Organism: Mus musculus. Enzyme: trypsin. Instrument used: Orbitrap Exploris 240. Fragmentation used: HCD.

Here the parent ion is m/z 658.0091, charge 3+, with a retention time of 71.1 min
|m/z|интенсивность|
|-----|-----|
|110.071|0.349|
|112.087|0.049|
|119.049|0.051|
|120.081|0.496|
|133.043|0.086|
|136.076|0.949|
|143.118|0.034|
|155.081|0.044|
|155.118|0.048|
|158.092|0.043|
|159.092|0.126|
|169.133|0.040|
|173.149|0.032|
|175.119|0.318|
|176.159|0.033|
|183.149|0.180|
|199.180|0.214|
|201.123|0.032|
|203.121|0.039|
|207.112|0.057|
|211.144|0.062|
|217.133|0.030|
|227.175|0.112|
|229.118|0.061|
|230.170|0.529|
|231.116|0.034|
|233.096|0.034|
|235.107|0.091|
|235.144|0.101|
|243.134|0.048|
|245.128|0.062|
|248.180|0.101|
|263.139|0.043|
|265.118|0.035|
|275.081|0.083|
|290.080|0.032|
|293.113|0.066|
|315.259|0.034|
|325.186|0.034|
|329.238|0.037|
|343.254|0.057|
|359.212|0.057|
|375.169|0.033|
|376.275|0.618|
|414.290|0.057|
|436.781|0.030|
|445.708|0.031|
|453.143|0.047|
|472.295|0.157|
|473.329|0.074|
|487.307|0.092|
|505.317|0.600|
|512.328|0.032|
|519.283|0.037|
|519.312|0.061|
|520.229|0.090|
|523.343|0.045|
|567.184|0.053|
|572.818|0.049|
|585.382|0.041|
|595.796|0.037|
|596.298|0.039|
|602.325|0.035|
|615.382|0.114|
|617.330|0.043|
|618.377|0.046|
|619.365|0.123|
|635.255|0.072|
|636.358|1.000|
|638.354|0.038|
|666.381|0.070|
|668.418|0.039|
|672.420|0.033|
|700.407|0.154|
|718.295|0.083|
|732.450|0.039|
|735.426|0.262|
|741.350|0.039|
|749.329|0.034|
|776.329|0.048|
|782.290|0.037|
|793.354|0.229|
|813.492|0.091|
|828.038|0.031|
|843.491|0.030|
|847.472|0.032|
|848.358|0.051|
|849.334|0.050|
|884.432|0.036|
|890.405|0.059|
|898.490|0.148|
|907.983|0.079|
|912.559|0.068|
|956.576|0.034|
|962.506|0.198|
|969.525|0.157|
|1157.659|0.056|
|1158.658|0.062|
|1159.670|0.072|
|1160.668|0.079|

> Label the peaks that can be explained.
- 376.28: y1
- 505.32: y2
- 636.36: y3
- 735.43: y4
- 898.49: y5
- 969.53: y6
- 227.18: b2
- 519.28: b4
- 793.35: b6
- 890.41: b7
- 487.31: y2-H2O
- 359.21: y4-H2O++
- 638.35: y9-H2O++
- 776.33: b6-NH3
- 199.18: a2
- 183.15: internal PI-CO
- 203.12: internal VM-CO
- 207.11: internal AY-CO
- 211.14: internal PI
- 231.12: internal VM
- 235.11: internal AY
- 235.14: internal YV-CO
- 263.14: internal YV
- 265.12: internal YE-CO
- 275.08: internal C(cam)N
- 290.08: internal EC(cam)
- 293.11: internal YE
- 325.19: internal NPI
- 453.14: internal YEC(cam)
- 567.18: internal YEC(cam)N
- 133.04: imm(C(cam))
- 136.08: imm(Y)
- 230.17: intact tag

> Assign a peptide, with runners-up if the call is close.
LLYEC(cam)NPIAYVMEK(tmt)
Probability: 0.99

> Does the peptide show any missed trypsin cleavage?
Count: 0.

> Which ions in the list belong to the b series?
b2, b4, b6 and b7.

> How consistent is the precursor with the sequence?
We calculate m/z 658.0089, so the error is +0.3 ppm.